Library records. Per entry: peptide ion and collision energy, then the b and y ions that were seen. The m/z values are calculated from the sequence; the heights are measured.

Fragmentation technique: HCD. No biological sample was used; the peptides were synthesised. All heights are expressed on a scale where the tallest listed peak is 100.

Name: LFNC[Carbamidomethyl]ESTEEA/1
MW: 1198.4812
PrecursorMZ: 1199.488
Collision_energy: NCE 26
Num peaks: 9
261.160 25 b2+
375.203 52 b3+
535.233 50 b4+
664.276 100 b5+
751.308 43 b6+
852.356 29 b7+
939.336 19 y8+
981.398 63 b8+
1110.441 47 b9+

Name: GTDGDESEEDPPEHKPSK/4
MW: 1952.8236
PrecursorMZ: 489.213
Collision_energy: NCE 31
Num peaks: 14
147.113 2 y1+
159.076 8 b2+
307.171 3 y8+++
331.198 8 y3+
411.727 9 y7++
446.152 3 b5+
460.253 100 y8++
517.767 10 y9++
582.288 18 y10++
596.352 3 y5+
646.810 9 y11++
690.326 6 y12++
822.447 8 y7+
919.500 9 y8+

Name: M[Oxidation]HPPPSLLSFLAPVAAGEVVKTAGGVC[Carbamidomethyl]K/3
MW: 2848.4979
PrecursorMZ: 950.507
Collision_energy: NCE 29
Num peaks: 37
147.113 11 y1+
285.102 100 b2+
307.143 20 y2+
382.154 13 b3+
463.233 7 y4+
488.750 26 b9++
520.255 7 y5+
562.284 15 b10++
591.292 10 y6+
602.821 13 y12++
618.826 29 b11++
654.344 24 b12++
673.858 19 y14++
692.340 24 y7+
702.871 14 b13++
723.393 8 y15++
771.919 77 y16++
776.376 11 b7+
807.438 24 y17++
820.435 25 y8+
823.442 29 b16++
863.980 12 y18++
889.460 23 b8+
916.474 11 b18++
919.503 39 y9+
937.514 8 y19++
976.492 13 b9+
1123.560 24 b10+
1204.635 41 y12+
1234.683 29 y25++
1236.645 19 b11+
1275.673 27 y13+
1283.209 94 y26++
1307.682 37 b12+
1346.710 14 y14+
1542.831 48 y16+
1613.868 15 y17+

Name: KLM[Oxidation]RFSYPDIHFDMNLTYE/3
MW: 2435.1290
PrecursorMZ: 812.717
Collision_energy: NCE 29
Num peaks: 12
148.060 61 y1+
311.124 100 y2+
412.171 8 y3+
577.787 15 b9++
702.858 12 b11++
776.392 25 b12++
833.906 30 b13++
899.426 21 b14++
956.448 70 b15++
1012.990 46 b16++
1063.514 44 b17++
1154.566 13 b9+

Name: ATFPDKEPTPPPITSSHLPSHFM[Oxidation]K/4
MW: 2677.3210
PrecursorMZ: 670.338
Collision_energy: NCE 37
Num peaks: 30
147.113 11 y1+
173.092 30 b2+
294.148 25 y2+
338.173 5 y8+++
381.684 14 y6++
438.226 8 y7++
441.217 31 y3+
494.243 3 b9++
532.273 18 y14+++
564.624 9 y15+++
578.276 17 y4+
644.311 19 y11++
660.335 9 b6+
665.308 13 y5+
700.853 6 y12++
716.370 5 y19+++
749.380 49 y13++
762.360 100 y6+
789.378 50 b7+
797.906 57 y14++
846.432 41 y15++
875.444 15 y7+
945.483 5 y17++
987.478 19 b9+
1007.518 4 b19++
1012.503 6 y8+
1186.567 7 y10+
1287.615 9 y11+
1497.752 8 y13+
1594.805 4 y14+

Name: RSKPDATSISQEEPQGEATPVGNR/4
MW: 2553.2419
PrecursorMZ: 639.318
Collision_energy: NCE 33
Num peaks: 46
175.119 4 y1+
244.140 2 b2+
271.656 26 y5++
289.162 1 y2+
292.661 1 b5++
322.180 5 y6++
328.180 1 b6++
346.183 15 y3+
348.521 1 b10+++
372.235 7 b3+
378.704 2 b7++
391.207 1 b11+++
422.220 10 y8++
434.221 2 b12+++
445.252 10 y4+
477.235 3 b13+++
478.762 12 b9++
509.586 1 b14+++
514.760 2 y10++
522.278 11 b10++
542.305 100 y5+
552.273 1 b15+++
563.286 50 y11++
571.280 6 b16+++
584.315 6 b5+
586.307 17 b11++
627.807 1 y12++
643.352 26 y6+
650.828 29 b12++
655.352 4 b6+
714.389 30 y7+
715.350 59 b13++
756.400 5 b7+
763.876 4 b14++
827.905 5 b15++
843.432 13 y8+
856.416 4 y16++
900.453 46 y9+
920.937 5 b17++
956.516 11 b9+
1028.512 6 y10+
1043.548 5 b10+
1125.565 15 y11+
1171.607 3 b11+
1300.649 2 b12+
1429.692 6 b13+

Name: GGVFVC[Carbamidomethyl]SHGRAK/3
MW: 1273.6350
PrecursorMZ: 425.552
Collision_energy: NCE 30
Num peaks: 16
115.050 4 b2+
147.113 2 y1+
214.119 11 b3+
218.150 1 y2+
284.669 5 y5++
328.185 4 y6++
374.251 1 y3+
408.201 44 y7++
431.272 12 y4+
457.735 49 y8++
531.269 100 y9++
568.331 12 y5+
580.803 7 y10++
655.363 21 y6+
815.394 34 y7+
914.463 3 y8+

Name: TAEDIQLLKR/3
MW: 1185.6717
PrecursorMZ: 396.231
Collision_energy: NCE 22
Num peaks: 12
173.092 20 b2+
175.119 5 y1+
303.214 1 y2+
329.224 2 y5++
385.766 9 y6++
416.298 3 y3+
443.279 16 y7++
507.801 100 y8++
529.382 5 y4+
543.319 44 y9++
657.441 3 y5+
885.552 1 y7+

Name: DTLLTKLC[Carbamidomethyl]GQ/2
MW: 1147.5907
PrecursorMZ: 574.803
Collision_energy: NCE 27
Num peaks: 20
147.076 9 y1+
204.098 15 y2+
217.082 27 b2+
330.166 38 b3+
364.129 11 y3+
410.223 3 y7++
443.250 13 b4+
466.765 10 y8++
473.257 1 b8++
477.213 6 y4+
517.289 1 y9++
544.298 7 b5+
605.308 22 y5+
672.393 1 b6+
706.355 100 y6+
785.477 6 b7+
819.439 71 y7+
932.523 22 y8+
945.507 10 b8+
1002.529 3 b9+

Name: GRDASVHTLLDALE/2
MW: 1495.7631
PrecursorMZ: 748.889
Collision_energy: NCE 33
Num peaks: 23
148.060 7 y1+
214.130 1 b2+
261.145 7 y2+
329.157 2 b3+
332.182 1 y3+
362.180 17 b7++
412.704 48 b8++
469.246 31 b9++
487.226 2 b5+
525.788 18 b10++
560.293 2 y5+
583.302 100 b11++
586.294 11 b6+
618.820 50 b12++
673.377 1 y6+
675.362 6 b13++
723.353 13 b7+
824.401 5 b8+
911.483 1 y8+
937.485 4 b9+
1050.569 2 b10+
1165.596 5 b11+
1236.633 3 b12+

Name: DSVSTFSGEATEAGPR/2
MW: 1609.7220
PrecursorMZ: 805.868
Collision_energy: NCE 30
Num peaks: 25
175.119 1 y1+
203.066 12 b2+
272.172 4 y2+
302.135 15 b3+
329.193 12 y3+
389.167 9 b4+
400.230 13 y4+
490.214 2 b5+
529.273 10 y5+
561.265 4 y11++
611.789 2 y12++
630.321 18 y6+
637.283 8 b6+
655.305 1 y13++
701.358 30 y7+
704.839 1 y14++
724.315 2 b7+
830.400 15 y8+
887.422 64 y9+
910.379 1 b9+
974.454 100 y10+
1121.522 61 y11+
1222.570 30 y12+
1309.602 38 y13+
1408.670 1 y14+

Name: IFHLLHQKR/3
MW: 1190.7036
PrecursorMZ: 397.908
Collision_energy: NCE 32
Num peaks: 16
175.119 34 y1+
216.140 2 y3++
261.160 7 b2+
284.669 27 y4++
303.214 13 y2+
341.211 11 y5++
381.227 3 b6++
397.753 20 y6++
398.219 27 b3+
431.272 34 y3+
466.283 65 y7++
511.303 6 b4+
539.817 30 y8++
568.331 53 y4+
681.415 100 y5+
794.500 78 y6+

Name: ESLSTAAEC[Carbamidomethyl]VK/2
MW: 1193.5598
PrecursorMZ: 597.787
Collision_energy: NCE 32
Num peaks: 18
147.113 12 y1+
217.082 26 b2+
246.181 7 y2+
330.166 4 b3+
339.168 2 y6++
389.692 2 y7++
406.212 28 y3+
417.198 2 b4+
433.208 1 y8++
518.246 1 b5+
535.254 28 y4+
589.283 1 b6+
606.292 62 y5+
677.329 80 y6+
778.376 70 y7+
865.408 100 y8+
978.492 20 y9+
1065.525 4 y10+